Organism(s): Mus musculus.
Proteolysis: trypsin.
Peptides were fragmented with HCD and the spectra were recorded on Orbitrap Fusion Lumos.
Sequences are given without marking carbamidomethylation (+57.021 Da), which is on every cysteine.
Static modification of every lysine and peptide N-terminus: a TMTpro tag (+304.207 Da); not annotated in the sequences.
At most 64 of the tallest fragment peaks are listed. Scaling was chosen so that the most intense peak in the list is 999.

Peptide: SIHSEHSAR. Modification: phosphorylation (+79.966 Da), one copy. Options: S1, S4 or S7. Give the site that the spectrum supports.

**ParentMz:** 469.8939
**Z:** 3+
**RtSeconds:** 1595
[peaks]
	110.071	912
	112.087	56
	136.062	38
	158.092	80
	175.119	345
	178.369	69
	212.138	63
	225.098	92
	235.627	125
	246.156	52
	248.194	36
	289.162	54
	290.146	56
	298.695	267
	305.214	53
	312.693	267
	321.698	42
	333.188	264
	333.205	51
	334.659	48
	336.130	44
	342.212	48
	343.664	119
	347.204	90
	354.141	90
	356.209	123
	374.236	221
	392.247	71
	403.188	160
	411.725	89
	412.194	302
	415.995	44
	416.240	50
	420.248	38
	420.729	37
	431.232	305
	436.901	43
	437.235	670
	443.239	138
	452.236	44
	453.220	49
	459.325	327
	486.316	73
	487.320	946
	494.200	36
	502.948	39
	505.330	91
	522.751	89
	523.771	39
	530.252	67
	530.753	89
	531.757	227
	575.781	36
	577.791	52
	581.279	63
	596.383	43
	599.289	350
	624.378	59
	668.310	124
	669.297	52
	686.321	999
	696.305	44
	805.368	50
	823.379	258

Site assignment: S1 (S[+79.9663]IHSEHSAR). Ion evidence (y(7)(2+) at 412.194, y(6) at 686.321 and y(7) at 823.379) fits S1, not S4. Take y(7)(2+) at 412.194, y(5) at 599.289 and y(6) at 686.321: this evidence fits S1 and not S7.

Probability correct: 0.99
Marked peaks:
- immonium H, 110.071
- immonium R-17, 112.087
- y(1)-17, 158.092
- y(1), 175.119
- internal-HS, 225.098
- y(4)(2+), 235.627
- y(2), 246.156
- whole tag, 305.214
- b(3)-98(2+), 312.693
- y(3), 333.188
- y(6)-18(2+), 334.659
- internal-HSE-18, 336.130
- y(6)(2+), 343.664
- internal-HSE, 354.141
- b(4)-98(2+), 356.209
- y(7)-18(2+), 403.188
- y(7)(2+), 412.194
- b(5)-98(2+), 420.729
- parent-98(3+), 437.235
- y(4)-18, 452.236
- y(4)-17, 453.220
- b(2)-98, 487.320
- y(5)-18, 581.279
- y(5), 599.289
- b(3)-98, 624.378
- y(6)-18, 668.310
- y(6)-17, 669.297
- y(6), 686.321
- y(7)-18, 805.368
- y(7), 823.379